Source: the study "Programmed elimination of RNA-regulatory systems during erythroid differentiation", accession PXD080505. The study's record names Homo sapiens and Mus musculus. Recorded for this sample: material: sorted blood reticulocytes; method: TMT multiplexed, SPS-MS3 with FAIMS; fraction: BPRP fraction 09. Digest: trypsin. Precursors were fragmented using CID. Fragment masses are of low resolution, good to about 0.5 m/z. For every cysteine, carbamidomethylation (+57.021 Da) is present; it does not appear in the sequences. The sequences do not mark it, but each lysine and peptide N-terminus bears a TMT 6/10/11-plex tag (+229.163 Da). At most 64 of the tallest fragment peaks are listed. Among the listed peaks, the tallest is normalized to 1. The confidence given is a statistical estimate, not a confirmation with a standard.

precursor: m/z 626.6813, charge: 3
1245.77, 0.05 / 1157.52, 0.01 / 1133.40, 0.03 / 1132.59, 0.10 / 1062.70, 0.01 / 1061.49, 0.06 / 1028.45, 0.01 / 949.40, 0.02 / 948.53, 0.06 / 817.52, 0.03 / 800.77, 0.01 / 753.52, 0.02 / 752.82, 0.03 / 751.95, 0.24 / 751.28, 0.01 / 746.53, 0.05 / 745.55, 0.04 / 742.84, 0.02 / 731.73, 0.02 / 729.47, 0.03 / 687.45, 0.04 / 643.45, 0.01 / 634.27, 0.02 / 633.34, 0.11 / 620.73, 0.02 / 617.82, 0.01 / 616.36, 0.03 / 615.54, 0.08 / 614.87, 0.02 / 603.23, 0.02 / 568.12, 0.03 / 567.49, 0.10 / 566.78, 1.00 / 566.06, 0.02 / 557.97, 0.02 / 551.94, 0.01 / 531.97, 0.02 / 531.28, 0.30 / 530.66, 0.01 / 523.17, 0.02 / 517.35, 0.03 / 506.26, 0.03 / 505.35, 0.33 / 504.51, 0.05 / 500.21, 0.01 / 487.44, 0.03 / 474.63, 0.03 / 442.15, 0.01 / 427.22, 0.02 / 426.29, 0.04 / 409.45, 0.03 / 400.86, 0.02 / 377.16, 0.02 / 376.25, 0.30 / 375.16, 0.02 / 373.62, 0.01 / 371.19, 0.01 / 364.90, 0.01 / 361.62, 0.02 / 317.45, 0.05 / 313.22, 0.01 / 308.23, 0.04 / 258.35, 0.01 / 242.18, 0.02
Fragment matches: 376.25: y1+ +K; 505.35: y2+ +E; 633.34: y3+ +Q; 317.45: y3++; 746.53: y4+ +L; 817.52: y5+ +A; 409.45: y5++; 948.53: b6+; 1061.49: b7+ +I; 531.28: b7++; 1132.59: b8+ +A; 566.78: b8++; 1245.77: b9+ +L; 687.45: b10++ +Q; 487.44: y2-H2O+; 615.54: y3-H2O+; 729.47: y4-NH3+; 377.16: y1+ isotope; 506.26: y2+ isotope; 634.27: y3+ isotope; 949.40: b6+ isotope; 1133.40: b8+ isotope
What it could be: {"EIMSEEIALQEK": "99%"}
PTMs: only the fixed ones
Molecular formula: C76[13C]8H142N16[15N]2O27S
Monoisotopic mass: 1877.0222 Da
Mass error: -0.0 ppm
Explained intensity: 70%
Order taken from the database: E1-E6